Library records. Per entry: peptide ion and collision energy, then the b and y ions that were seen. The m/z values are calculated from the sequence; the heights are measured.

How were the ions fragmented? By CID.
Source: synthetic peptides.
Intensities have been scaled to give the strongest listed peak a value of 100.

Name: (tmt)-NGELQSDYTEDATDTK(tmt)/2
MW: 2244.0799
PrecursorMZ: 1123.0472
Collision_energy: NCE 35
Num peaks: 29
344.2131 5 b1
376.2757 9 y1
401.2346 5 b2
477.3234 91 y2
530.2772 34 b3
592.3503 10 y3
643.3613 18 b4
693.3980 10 y4
694.3250 3 y10(2+)
764.4351 78 y5
771.4199 33 b5
858.4518 11 b6
879.4621 21 y6
973.4788 100 b7
1008.5047 11 y7
1136.5421 12 b8
1237.5898 9 b9
1272.6157 66 y9
1366.6324 15 b10
1387.6426 10 y10
1474.6747 23 y11
1481.6593 59 b11
1552.6964 7 b12
1602.7333 5 y12
1653.7441 4 b13
1715.8173 10 y13
1768.7711 41 b14
1869.8187 3 b15
1901.8813 4 y15

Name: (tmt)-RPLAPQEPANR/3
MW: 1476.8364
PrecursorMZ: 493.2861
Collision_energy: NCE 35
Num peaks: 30
175.1190 10 y1
180.6031 5 y3(2+)
193.6393 2 b1(2+)
229.1295 6 y4(2+)
289.1619 3 y2
293.6508 2 y5(2+)
298.7077 5 b3(2+)
334.2263 17 b4(2+)
360.1990 5 y3
382.7527 10 b5(2+)
386.2713 6 b1
406.2065 33 y7(2+)
441.7250 3 y8(2+)
446.7820 32 b6(2+)
457.2518 100 y4
498.2671 2 y9(2+)
511.3032 91 b7(2+)
546.7935 2 y10(2+)
559.8296 14 b8(2+)
586.2944 24 y5
595.3481 41 b9(2+)
596.4081 6 b3
652.3696 72 b10(2+)
667.4453 12 b4
714.3529 8 y6
811.4057 21 y7
882.4428 2 y8
892.5566 3 b6
1021.5992 3 b7
1092.5796 2 y10

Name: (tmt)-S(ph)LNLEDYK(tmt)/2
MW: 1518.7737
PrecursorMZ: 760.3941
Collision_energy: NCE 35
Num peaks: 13
376.2757 12 y1
397.1686 6 b1
539.3391 100 y2
624.2955 7 b3
654.3660 18 y3
737.3796 8 b4
783.4086 12 y4
866.4222 12 b5
896.4927 11 y5
981.4492 51 b6
1010.5356 14 y6
1123.6196 15 y7
1144.5125 4 b7

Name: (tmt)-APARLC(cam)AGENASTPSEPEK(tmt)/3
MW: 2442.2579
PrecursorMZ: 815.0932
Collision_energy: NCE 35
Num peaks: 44
301.2073 8 b1
301.6892 2 y3(2+)
313.2028 2 b4(2+)
376.2757 22 y1
449.7602 3 b6(2+)
458.2529 9 y6(2+)
469.2972 1 b3
485.2787 1 b7(2+)
505.3183 7 y2
508.7767 3 y7(2+)
513.7894 2 b8(2+)
578.3107 20 b9(2+)
602.3711 97 y3
625.3983 2 b4
635.3322 23 b10(2+)
670.8508 29 b11(2+)
709.3541 1 y11(2+)
714.3668 44 b12(2+)
731.4137 10 y4
737.8648 2 y12(2+)
738.4824 2 b5
764.8906 78 b13(2+)
773.3834 3 y13(2+)
818.4457 3 y5
856.9330 15 b15(2+)
898.5130 6 b6
915.4985 100 y6
921.4543 78 b16(2+)
969.5501 3 b7
987.9913 1 y16(2+)
1016.5461 12 y7
1026.5717 3 b8
1034.5020 15 b18(2+)
1072.0361 44 y18(2+)
1103.5781 9 y8
1155.6141 4 b9
1174.6154 4 y9
1269.6571 4 b10
1288.6582 5 y10
1340.6942 5 b11
1427.7263 4 b12
1474.7223 1 y12
1528.7739 12 b13
1841.9014 2 b16

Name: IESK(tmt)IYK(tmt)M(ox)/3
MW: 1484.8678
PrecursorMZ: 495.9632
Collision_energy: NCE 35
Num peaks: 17
166.0532 10 y1
243.1339 18 b2
262.1592 1 y2(2+)
330.1660 8 b3
343.6909 22 y3(2+)
344.2156 36 b4(2+)
400.2329 12 y4(2+)
400.7576 32 b5(2+)
482.2893 33 b6(2+)
523.3112 90 y2
578.8619 13 y5(2+)
622.3779 85 y6(2+)
660.9182 62 b7(2+)
686.3745 100 y3
687.4238 53 b4
799.4586 12 y4
800.5079 13 b5

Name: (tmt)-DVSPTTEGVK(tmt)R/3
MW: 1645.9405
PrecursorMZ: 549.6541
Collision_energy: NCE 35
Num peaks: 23
175.1190 6 y1
266.6920 1 y2(2+)
345.1971 100 b1
409.2583 3 y5(2+)
444.2656 7 b2
459.7821 4 y6(2+)
510.3060 1 y7(2+)
531.2976 27 b3
532.3768 11 y2
558.8323 13 y8(2+)
602.3484 23 y9(2+)
628.3503 6 b4
651.8826 62 y10(2+)
688.4667 5 y4
729.3980 9 b5
736.9217 37 b10(2+)
817.5093 2 y5
830.4457 5 b6
918.5570 2 y6
959.4883 17 b7
1016.5098 3 b8
1115.5781 2 b9
1116.6575 3 y8

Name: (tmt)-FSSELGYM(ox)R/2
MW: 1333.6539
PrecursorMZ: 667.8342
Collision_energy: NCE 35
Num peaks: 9
377.2386 22 b1
464.2707 11 b2
655.3232 33 y5
680.3453 100 b4
793.4293 33 b5
850.4508 44 b6
958.4299 22 y8
1013.5141 44 b7
1160.5496 11 b8

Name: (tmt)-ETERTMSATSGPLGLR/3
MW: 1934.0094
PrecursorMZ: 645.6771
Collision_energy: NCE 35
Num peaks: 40
229.6579 1 y4(2+)
278.1843 2 y5(2+)
288.2030 1 y2
345.2245 7 y3
359.2128 14 b1
373.2057 21 b4(2+)
400.7349 2 y8(2+)
423.7296 4 b5(2+)
458.3085 4 y4
460.2605 8 b2
479.7694 1 y10(2+)
489.2498 7 b6(2+)
532.7658 10 b7(2+)
545.2897 4 y11(2+)
555.3613 15 y5
568.2844 11 b8(2+)
589.3031 26 b3
595.8135 7 y12(2+)
612.3828 33 y6
618.8082 12 b9(2+)
662.3242 10 b10(2+)
673.8641 42 y13(2+)
690.8350 61 b11(2+)
699.4148 34 y7
738.3854 8 y14(2+)
739.3613 22 b12(2+)
745.4042 2 b4
788.9092 36 y15(2+)
795.9034 45 b13(2+)
800.4625 29 y8
824.4141 100 b14(2+)
846.4518 2 b5
871.4996 23 y9
880.9561 35 b15(2+)
958.5316 22 y10
977.4924 1 b6
1089.5721 8 y11
1135.5615 2 b8
1190.6198 11 y12
1380.6627 2 b11

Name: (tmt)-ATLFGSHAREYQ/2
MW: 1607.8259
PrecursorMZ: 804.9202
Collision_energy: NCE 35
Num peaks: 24
301.2073 23 b1
402.2550 21 b2
472.2636 12 b7(2+)
507.7821 8 b8(2+)
515.3391 33 b3
585.8327 26 b9(2+)
595.2834 13 y4
604.2964 2 y10(2+)
650.3540 51 b10(2+)
654.8202 4 y11(2+)
662.4075 28 b4
666.3206 13 y5
719.4290 20 b5
731.8857 100 b11(2+)
806.4610 4 b6
890.4115 9 y7
943.5199 14 b7
947.4330 47 y8
1014.5570 9 b8
1094.5013 45 y9
1207.5854 20 y10
1299.7007 3 b10
1308.6332 21 y11
1462.7640 3 b11

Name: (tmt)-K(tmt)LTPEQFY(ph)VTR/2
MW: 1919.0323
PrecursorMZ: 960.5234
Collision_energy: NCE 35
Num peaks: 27
375.2350 2 y3
514.3312 3 b5(2+)
560.2472 3 y8(2+)
578.3605 6 b6(2+)
587.4281 55 b1
610.7710 2 y9(2+)
618.2647 8 y4
651.8947 5 b7(2+)
667.3130 2 y10(2+)
700.5121 46 b2
765.3331 17 y5
773.4095 19 b8(2+)
801.5599 71 b3
822.9438 14 b9(2+)
873.4676 21 b10(2+)
893.3917 14 y6
898.6126 26 b4
1022.4343 13 y7
1027.6552 38 b5
1119.4871 100 y8
1155.7137 15 b6
1220.5348 36 y9
1302.7822 10 b7
1333.6188 29 y10
1545.8119 5 b8
1644.8802 3 b9
1745.9280 4 b10